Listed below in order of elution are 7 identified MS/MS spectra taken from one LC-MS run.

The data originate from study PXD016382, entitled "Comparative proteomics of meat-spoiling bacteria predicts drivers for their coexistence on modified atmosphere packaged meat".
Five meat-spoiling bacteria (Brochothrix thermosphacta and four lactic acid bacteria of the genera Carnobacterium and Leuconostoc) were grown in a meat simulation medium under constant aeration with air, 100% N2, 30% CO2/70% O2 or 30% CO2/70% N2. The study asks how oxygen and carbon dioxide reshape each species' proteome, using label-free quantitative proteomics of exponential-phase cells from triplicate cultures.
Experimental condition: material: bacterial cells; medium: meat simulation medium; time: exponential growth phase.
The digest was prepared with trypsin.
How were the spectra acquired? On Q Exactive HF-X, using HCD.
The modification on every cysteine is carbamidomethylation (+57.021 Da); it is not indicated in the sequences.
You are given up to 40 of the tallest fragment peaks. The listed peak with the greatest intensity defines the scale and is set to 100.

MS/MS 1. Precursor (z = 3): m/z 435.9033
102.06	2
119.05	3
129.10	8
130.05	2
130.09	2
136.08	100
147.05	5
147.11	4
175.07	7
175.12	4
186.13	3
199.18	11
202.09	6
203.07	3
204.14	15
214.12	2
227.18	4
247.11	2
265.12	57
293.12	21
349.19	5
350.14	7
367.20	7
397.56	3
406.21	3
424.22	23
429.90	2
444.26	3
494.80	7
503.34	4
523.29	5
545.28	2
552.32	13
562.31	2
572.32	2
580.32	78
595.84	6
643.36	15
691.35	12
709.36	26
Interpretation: DSDDRLTSLKR (90%)
PTMs: none
Mass error: +15.0 ppm
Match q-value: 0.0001
Observed mass: 1304.688 Da
Peaks accounted for: y9++ at 552.32, y8++ at 494.80, a2+ at 175.07, y10++ at 595.84, y4+ at 503.34, y1+ at 175.12, y10+++ at 397.56, b2+ at 203.07, prec-H2O+++ at 429.90

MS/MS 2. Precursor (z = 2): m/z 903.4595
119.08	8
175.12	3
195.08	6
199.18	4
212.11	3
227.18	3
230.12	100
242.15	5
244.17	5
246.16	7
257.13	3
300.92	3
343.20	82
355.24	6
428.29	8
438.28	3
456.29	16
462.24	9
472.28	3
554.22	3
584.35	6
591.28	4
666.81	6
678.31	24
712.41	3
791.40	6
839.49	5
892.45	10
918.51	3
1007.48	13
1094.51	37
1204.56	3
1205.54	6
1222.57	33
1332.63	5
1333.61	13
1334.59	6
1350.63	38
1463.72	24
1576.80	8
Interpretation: TQIIQQSDTISESEAR (99%)
PTMs: none
Mass error: +13.4 ppm
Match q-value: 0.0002
Protein: DUF5590 domain-containing protein (RAK27_17655, A0AAW9K3X5)
Observed mass: 1804.904 Da
Peaks accounted for: b2+ at 230.12, b3+ at 343.20, y12+ at 1350.63, y10+ at 1094.51, y11+ at 1222.57, y13+ at 1463.72, y6+ at 678.31, b4+ at 456.29, y9+ at 1007.48, y12-NH3+ at 1333.61, y8+ at 892.45, y4+ at 462.24, a4+ at 428.29, y14+ at 1576.80, y2+ at 246.16, y12-H2O++ at 666.81, y7+ at 791.40, y11-NH3+ at 1205.54, internal QII at 355.24, b5+ at 584.35, internal QI at 242.15, y12-H2O+ at 1332.63, internal II-CO at 199.18, y5+ at 591.28, y11-H2O+ at 1204.56, b6+ at 712.41, y1+ at 175.12, internal II at 227.18, b2-H2O+ at 212.11, internal QQ at 257.13, b4-H2O+ at 438.28

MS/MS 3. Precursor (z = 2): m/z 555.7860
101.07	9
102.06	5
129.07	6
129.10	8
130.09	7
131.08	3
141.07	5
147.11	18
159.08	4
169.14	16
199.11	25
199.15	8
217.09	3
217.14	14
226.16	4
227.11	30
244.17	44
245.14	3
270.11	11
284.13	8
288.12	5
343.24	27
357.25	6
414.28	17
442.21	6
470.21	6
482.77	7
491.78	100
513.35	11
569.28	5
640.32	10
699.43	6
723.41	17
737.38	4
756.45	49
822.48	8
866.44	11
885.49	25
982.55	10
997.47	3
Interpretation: LMEEFQVSK (90%)
PTMs: none
Mass error: +13.3 ppm
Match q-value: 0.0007
Protein: DeoR/GlpR family DNA-binding transcription regulator (RAK27_07135, A0AAW9JP69)
Observed mass: 1109.557 Da
Peaks accounted for: y1+ at 147.11, a2+ at 217.14, y7+ at 866.44, y1-NH3+ at 130.09, y6+ at 737.38, y8+ at 997.47

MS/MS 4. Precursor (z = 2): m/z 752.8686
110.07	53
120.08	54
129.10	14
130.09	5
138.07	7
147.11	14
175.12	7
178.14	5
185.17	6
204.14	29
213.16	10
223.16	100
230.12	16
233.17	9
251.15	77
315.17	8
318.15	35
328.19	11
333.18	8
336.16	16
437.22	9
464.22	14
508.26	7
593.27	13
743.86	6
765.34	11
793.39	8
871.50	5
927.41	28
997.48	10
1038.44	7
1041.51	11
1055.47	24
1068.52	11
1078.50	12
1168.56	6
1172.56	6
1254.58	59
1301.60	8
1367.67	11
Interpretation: HIGEAGFSIEMEGK (99%)
PTMs: none
Mass error: +13.2 ppm
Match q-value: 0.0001
Protein: Chaperone protein DnaK (dnaK, A0AAW9JWT8)
Observed mass: 1503.723 Da
Peaks accounted for: a2+ at 223.16, b2+ at 251.15, y12+ at 1254.58, immonium F at 120.08, immonium H at 110.07, y2+ at 204.14, y1-H2O+ at 129.10, y4+ at 464.22, y1+ at 147.11, y5+ at 593.27, b10+ at 1041.51, y13+ at 1367.67, y10+ at 1068.52, y9+ at 997.48, b4+ at 437.22, y3+ at 333.18, y7+ at 793.39, y3-H2O+ at 315.17, b12+ at 1301.60, b5+ at 508.26, prec-H2O++ at 743.86, b11+ at 1172.56, y1-NH3+ at 130.09

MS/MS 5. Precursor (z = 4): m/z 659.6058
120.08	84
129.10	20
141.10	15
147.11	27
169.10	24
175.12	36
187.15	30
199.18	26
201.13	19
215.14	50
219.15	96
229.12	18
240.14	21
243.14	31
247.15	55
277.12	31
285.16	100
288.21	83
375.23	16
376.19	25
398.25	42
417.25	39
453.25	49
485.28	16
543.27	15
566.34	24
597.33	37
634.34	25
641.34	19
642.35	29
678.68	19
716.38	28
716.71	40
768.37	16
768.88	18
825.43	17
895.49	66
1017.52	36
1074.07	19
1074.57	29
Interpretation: VFEILDEPEEKPDQVQRPLPEK (90%)
PTMs: none
Mass error: +15.2 ppm
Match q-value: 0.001
Protein: ABC transporter ATP-binding protein (RAK27_16600, A0AAW9K380)
Observed mass: 2634.394 Da
Peaks accounted for: a2+ at 219.15, immonium F at 120.08, y15++ at 895.49, b2+ at 247.15, y18+++ isotope at 716.71, y15+++ at 597.33, y17++ at 1017.52, y18++ isotope at 1074.57, y18+++ at 716.38, y1+ at 147.11, b3+ at 376.19, y1-H2O+ at 129.10, y18++ at 1074.07, y17+++ at 678.68

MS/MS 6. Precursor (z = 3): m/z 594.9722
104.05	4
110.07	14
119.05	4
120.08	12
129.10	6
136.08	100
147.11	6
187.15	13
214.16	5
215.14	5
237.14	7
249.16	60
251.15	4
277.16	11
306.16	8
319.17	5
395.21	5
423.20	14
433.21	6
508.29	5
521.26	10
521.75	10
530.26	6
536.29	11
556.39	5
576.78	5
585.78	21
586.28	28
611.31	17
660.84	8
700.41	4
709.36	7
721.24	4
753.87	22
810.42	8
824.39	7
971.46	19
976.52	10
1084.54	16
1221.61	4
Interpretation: YLADVHLFDIYNGDK (99%)
PTMs: none
Mass error: +18.1 ppm
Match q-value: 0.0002
Protein: Phenylalanine--tRNA ligase beta subunit (pheT, A0AAW9K3W0)
Observed mass: 1781.895 Da
Peaks accounted for: immonium Y at 136.08, a2+ at 249.16, y13++ at 753.87, y8+ at 971.46, y10++ at 611.31, y9+ at 1084.54, immonium H at 110.07, internal ADVH at 423.20, immonium F at 120.08, b2+ at 277.16, y14++ at 810.42, y11++ at 660.84, internal VH at 237.14, y7+ at 824.39, y6+ at 709.36, y1-H2O+ at 129.10, y4+ at 433.21, y1+ at 147.11, y3+ at 319.17, internal HL at 251.15, y10+ at 1221.61

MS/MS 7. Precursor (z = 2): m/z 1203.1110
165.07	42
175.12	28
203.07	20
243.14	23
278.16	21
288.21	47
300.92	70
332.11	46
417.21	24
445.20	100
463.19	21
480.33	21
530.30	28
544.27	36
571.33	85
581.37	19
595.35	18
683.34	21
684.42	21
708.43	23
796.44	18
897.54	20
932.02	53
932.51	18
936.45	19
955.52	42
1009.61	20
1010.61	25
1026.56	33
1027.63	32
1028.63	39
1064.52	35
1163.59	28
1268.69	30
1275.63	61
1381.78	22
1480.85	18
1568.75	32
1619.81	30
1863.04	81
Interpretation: TTEVNQIVEEVVQLEDEQFR (90%)
PTMs: none
Mass error: +13.2 ppm
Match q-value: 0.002
Protein: Nuclease SbcCD subunit C (RAK27_05725, A0AAW9JS82)
Observed mass: 2404.207 Da
Peaks accounted for: y8+ at 1064.52, y13+ at 1619.81, y1+ at 175.12, y9+ at 1163.59, y7+ at 936.45
Another precursor seems to contribute: SDELVPGDIVLLEAGDVIPADLR (2+), giving b2+ at 203.07, y2+ at 288.21, b3+ at 332.11, b4+ at 445.20, b5+ at 544.27, y5+ at 571.33, y6+ at 684.42, y13+ at 1381.78, y18+ at 1863.04